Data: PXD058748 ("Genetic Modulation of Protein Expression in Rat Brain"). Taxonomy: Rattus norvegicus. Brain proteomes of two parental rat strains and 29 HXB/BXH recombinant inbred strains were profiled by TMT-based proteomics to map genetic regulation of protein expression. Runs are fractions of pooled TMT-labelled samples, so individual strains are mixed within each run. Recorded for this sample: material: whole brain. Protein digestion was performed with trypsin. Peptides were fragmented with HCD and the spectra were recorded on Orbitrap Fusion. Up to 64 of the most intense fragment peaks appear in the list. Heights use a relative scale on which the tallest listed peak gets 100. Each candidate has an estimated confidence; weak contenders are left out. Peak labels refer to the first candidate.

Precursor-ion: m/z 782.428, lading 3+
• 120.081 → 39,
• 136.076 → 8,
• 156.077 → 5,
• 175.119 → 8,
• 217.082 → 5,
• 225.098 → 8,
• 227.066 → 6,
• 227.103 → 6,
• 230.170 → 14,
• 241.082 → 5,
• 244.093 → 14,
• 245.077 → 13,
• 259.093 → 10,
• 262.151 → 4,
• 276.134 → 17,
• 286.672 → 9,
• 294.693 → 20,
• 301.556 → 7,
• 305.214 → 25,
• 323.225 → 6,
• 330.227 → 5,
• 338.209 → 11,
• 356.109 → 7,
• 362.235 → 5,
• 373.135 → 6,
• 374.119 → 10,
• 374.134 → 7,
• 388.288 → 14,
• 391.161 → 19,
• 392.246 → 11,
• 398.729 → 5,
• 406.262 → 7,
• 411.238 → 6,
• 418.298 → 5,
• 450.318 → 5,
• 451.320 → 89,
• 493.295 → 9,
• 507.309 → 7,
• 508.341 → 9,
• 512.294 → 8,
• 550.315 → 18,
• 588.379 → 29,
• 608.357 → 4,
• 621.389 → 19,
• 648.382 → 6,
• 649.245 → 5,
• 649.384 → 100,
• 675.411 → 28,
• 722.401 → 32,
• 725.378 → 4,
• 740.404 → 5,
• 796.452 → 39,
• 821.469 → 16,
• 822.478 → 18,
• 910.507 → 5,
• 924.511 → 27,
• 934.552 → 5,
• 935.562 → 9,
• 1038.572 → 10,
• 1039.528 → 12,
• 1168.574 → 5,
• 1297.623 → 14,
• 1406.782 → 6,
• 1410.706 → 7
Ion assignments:
| m/z | ion |
|---|---|
| 451.320 | y1 |
| 588.379 | y2 |
| 294.693 | y2++ |
| 675.411 | y3 |
| 338.209 | y3++ |
| 822.478 | y4 |
| 935.562 | y5 |
| 392.246 | b1 |
| 493.295 | b2 |
| 550.315 | b3 |
| 649.384 | b4 |
| 796.452 | b5 |
| 924.511 | b6 |
| 1039.528 | b7 |
| 1168.574 | b8 |
| 1297.623 | b9 |
| 1410.706 | b10 |
| 621.389 | a4 |
| 217.082 | internal DE-CO |
| 225.098 | internal SH |
| 227.066 | internal DE-H2O |
| 241.082 | internal EE-H2O |
| 244.093 | internal QD |
| 245.077 | internal DE |
| 259.093 | internal EE |
| 276.134 | internal FQ |
| 356.109 | internal DEE-H2O |
| 373.135 | internal QDE |
| 374.119 | internal DEE |
| 391.161 | internal FQD |
| 120.081 | Imm-F |
| 305.214 | tag ion |
Suggested sequence: (tmtpro)-STGVFQDEELLFSHK(tmtpro) - 0.99
Molecular formula: C94[13C]14H167N21[15N]4O32
Share of listed intensity explained: 73%
Bond coverage: 14 of 14
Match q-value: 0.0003
Order taken from the database: none